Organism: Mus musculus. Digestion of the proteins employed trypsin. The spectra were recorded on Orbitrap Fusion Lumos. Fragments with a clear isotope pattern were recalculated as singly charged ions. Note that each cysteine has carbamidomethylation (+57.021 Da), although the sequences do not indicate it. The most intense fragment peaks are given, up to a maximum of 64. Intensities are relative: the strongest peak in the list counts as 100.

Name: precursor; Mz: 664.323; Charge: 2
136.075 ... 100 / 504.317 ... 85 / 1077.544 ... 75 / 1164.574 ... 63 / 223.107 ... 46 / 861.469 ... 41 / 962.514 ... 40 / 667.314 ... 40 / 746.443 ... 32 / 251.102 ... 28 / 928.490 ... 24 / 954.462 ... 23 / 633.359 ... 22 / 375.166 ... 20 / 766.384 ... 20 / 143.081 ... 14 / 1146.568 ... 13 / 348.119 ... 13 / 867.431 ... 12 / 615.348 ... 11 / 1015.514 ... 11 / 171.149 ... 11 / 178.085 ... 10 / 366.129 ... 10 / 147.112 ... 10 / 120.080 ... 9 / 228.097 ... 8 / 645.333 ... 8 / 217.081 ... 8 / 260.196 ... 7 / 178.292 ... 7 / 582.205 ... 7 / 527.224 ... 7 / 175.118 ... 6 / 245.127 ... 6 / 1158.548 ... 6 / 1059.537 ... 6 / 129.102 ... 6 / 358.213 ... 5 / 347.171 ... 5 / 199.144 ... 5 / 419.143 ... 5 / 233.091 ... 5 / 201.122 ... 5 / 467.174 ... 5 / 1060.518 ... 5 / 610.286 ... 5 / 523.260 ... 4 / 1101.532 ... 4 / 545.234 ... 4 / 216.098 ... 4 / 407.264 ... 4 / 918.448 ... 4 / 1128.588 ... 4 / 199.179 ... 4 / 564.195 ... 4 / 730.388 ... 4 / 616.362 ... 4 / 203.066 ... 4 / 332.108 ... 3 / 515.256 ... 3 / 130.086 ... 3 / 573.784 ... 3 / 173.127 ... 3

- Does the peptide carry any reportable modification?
  No, nothing to report.

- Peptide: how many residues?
  It has 11 residues.

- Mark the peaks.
  y1+ +K: 147.112
y2+ +L: 260.196
y3+ +F: 407.264
y4+ +P: 504.317
y5+ +E: 633.359
y6+ +I: 746.443
y7+ +D: 861.469
y8+ +T: 962.514
y9+ +D: 1077.544
y10+ +S: 1164.574
b2+ +YS: 251.102
b3+ +D: 366.129
b4+ +T: 467.174
b5+ +D: 582.205
y1-H2O+: 129.102
y1-NH3+: 130.086
y5-H2O+: 615.348
y9-H2O+: 1059.537
y9-NH3+: 1060.518
y10-H2O+: 1146.568
y10-H2O++: 573.784
b2-H2O+: 233.091
b3-H2O+: 348.119
b5-H2O+: 564.195
a2+: 223.107
internal SD: 203.066
internal DT: 217.081
internal PF: 245.127
internal DTD: 332.108
internal PFL: 358.213
internal SDTD: 419.143
immonium F: 120.080
immonium Y: 136.075

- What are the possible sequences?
  YSDTDIEPFLK
Estimated probability: 99%

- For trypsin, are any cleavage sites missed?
  No, none.

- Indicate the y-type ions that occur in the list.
  y1, y2, y3, y4, y5, y6, y7, y8, y9 and y10.

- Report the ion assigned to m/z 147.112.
  m/z 147.112 is y1+: the last residue (K), charge 1+.